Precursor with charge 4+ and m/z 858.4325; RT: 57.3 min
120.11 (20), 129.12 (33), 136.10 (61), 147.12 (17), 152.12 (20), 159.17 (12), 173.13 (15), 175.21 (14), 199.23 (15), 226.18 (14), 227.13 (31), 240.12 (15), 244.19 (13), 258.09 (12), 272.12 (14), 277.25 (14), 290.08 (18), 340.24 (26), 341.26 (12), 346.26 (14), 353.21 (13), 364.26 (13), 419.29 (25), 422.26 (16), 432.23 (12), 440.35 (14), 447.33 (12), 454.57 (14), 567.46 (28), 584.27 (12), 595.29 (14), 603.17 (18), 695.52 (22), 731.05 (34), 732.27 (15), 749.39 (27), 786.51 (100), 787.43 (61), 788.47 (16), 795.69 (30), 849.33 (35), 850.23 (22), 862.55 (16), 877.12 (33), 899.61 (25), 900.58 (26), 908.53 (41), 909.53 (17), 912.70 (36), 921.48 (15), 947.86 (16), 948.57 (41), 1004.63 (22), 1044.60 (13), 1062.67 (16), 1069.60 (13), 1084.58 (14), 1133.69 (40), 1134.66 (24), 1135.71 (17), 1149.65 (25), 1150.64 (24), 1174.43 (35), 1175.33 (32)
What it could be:
1. TADGSYVNLYPELLAAYEAGQAPKPNIHGNTR (very strong, 99%)
Mods: none
Molecular formula: C152H232N42O49
Calculated mass: 3429.6953 Da
Intensity explained: 38%
Bond coverage: 16 of 31
Species: Escherichia coli
Measured neutral mass: 3429.701 Da
Peak assignments:
Imm-Y: 136.10
b2: 173.13
y1: 175.21
y2-H2O: 258.09
b5: 432.23
y4: 447.33
y5: 584.27
b6: 595.29
y13 2+: 695.52
y14 2+: 731.05
y15 2+: 795.69
y16 2+: 877.12
y8: 908.53
y8 13C: 909.53
y17 2+: 912.70
b9 or b17 2+: 921.48
y18 2+: 947.86
y19 2+: 1004.63
b10: 1084.58
y10: 1133.69
y10 13C: 1134.66
b22 2+: 1149.65
y22 2+: 1174.43

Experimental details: Organism(s): Escherichia coli. Overnight Mueller-Hinton II broth cultures pelleted; lysis in deoxycholate buffer with heat and sonication, reduction, alkylation, acetone precipitation, trypsin digestion; nano-LC C18 90-min gradient, Orbitrap Fusion Lumos DDA, HCD with ion trap MS/MS. Sample conditions: material: cell pellet; medium: Mueller-Hinton II broth; time: overnight culture. The protein sample was treated with trypsin for digestion. Acquisition: HCD on Orbitrap Fusion Lumos. Fragment tolerance: 0.5 m/z.